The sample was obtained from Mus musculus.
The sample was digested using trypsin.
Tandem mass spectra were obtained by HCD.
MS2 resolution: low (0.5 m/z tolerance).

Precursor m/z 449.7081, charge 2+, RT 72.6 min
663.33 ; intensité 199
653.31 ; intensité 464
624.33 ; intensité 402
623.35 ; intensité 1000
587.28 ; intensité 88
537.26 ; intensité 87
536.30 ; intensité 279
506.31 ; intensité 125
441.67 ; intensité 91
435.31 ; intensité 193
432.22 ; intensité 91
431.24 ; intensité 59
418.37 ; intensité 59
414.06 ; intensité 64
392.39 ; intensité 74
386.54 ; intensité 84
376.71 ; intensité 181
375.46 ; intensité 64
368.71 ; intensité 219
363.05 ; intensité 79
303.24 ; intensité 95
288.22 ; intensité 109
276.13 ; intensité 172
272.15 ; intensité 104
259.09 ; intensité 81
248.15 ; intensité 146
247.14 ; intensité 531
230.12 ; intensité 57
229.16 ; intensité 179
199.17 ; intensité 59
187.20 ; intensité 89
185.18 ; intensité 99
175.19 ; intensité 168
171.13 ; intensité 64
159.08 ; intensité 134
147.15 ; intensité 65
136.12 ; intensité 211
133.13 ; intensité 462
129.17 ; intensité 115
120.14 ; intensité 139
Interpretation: DC[+57.0215]STFLR (probable)
PTMs: carbamidomethylation on C2; Elemental formula: C37H59N11O13S; Intensity explained: 40%; Backbone bonds with an ion: 6 of 6; Source protein: DNA-directed RNA polymerase II subunit RPB2 (Polr2b, Q8CFI7); Protein positions: 891-897; Species: Mus musculus; Observed mass: 897.402 Da; Residues whose order the peaks leave open: none
Assigned peaks:
120.14	imm. F
175.19	y1
276.13	b2
288.22	y2
363.05	b3
392.39	y6^2
418.37	y3-17
435.31	y3
536.30	y4
537.26	y4 isotope
623.35	y5
624.33	y5 isotope